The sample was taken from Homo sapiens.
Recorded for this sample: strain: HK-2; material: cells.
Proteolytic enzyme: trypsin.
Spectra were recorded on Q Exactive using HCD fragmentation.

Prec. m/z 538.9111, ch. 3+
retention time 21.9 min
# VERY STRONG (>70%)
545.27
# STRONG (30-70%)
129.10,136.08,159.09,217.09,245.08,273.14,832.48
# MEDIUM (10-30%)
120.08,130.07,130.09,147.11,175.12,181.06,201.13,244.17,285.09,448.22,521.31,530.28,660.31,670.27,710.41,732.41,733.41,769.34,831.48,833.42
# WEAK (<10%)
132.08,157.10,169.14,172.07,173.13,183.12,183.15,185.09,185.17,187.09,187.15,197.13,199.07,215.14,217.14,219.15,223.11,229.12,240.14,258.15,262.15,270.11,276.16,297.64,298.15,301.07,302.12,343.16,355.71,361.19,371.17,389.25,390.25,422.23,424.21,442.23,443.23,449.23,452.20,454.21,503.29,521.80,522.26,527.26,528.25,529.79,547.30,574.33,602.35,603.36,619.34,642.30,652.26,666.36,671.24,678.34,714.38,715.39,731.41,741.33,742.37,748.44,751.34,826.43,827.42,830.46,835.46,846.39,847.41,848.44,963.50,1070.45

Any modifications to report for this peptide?
No, none to report.

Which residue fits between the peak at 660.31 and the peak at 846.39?
The difference is 186.08, which corresponds to tryptophan (W), residue mass 186.08.

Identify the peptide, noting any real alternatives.
GGEAHSMVWDPSGER
Chance of being right: 99%
Close rivals: n/a

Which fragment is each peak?
- immonium W, 159.09
- y1, 175.12
- b6²⁺, 270.11
- y5²⁺, 273.14
- y3, 361.19
- y4, 448.22
- b5, 452.20
- y5-H2O, 527.26
- y5, 545.27
- y6-H2O, 642.30
- b7-H2O, 652.26
- y6, 660.31
- b7, 670.27
- b8, 769.34
- y7, 846.39
- b10, 1070.45

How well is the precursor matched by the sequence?
The error is +13.7 ppm, given a calculated m/z of 538.9037.

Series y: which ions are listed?
y1, y3, y4, y5, y6 and y7.